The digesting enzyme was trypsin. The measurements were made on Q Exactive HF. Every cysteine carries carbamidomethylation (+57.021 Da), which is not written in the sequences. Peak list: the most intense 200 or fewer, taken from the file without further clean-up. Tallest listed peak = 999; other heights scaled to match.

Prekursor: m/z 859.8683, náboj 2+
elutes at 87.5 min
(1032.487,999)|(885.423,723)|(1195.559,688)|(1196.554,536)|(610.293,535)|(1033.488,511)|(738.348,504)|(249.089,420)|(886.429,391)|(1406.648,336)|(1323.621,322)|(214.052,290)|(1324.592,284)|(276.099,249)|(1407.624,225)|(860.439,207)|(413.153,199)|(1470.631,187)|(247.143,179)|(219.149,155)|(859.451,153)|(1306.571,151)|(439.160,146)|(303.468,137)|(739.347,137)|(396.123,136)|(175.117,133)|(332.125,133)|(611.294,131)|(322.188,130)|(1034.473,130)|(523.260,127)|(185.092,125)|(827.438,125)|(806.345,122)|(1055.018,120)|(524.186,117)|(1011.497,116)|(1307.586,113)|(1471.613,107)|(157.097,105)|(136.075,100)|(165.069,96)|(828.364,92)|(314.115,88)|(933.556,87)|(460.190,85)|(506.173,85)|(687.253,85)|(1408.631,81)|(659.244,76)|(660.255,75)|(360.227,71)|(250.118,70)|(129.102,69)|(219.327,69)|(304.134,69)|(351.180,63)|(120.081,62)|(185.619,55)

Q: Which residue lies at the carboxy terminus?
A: Residue: arginine (R).

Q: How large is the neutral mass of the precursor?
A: It comes to 1717.722 Da, via (m/z − 1.00728) × 2.

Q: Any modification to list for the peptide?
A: Yes, modified as follows: oxidation on M2 and oxidation on M3.

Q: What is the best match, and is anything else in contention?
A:
1. TM[+15.9949]M[+15.9949]QYFFQSSNFR, near certain, 99%

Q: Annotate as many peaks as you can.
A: 1032.487 y8, 885.423 y7, 1195.559 y9, 1196.554 y9 isotope, 610.293 y5, 1033.488 y8 isotope, 738.348 y6, 249.089 b2, 886.429 y7 isotope, 1406.648 y11-CH4SO, 1323.621 y10, 276.099 internal M[+15.9949]Q, 1470.631 y11, 1306.571 y10-NH3, 739.347 y6 isotope, 396.123 b3, 175.117 y1, 332.125 b3-CH4SO, 611.294 y5 isotope, 322.188 y2, 523.260 y4, 185.092 b2-CH4SO, 524.186 b4, 136.075 immonium Y, 506.173 b4-H2O, 687.253 b5, 120.081 immonium F